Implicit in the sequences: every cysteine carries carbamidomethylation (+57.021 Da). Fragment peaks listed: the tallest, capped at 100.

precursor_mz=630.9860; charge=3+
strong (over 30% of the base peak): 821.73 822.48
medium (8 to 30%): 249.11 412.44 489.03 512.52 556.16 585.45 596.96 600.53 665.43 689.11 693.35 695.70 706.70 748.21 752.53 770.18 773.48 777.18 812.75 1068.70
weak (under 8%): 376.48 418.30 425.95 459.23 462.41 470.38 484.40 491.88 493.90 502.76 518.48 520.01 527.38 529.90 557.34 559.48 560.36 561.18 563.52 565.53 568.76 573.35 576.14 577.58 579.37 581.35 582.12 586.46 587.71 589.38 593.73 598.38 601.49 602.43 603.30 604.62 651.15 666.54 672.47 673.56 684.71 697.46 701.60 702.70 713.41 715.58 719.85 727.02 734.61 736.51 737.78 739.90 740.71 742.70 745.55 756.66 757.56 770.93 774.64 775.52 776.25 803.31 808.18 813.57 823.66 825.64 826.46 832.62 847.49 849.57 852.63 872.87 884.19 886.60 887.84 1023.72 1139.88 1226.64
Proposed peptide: (fo)-LVYREYTDASFTNRK
ID confidence: moderate, 80%
Other contenders: TM(ox)EQFTIHLTVNPQSK as its M+1 isotope (very low, 5%)
Measured neutral mass: 1889.936 Da
Peak annotations (first sequence): 518.48 y4 | 665.43 y5 | 752.53 y6 | 412.44 y7 2+ | 852.63 b6 | 1068.70 b8 | 1226.64 b10

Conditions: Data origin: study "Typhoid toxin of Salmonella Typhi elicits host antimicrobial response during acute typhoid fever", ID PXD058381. Material from Homo sapiens was analysed. Sample conditions: material: blood plasma, immunodepleted of 14 abundant proteins. Proteolysis: trypsin. The fragmentation method was CID, and the measurements were made on LTQ Orbitrap Elite. Expect fragment mass errors of up to 0.5 m/z.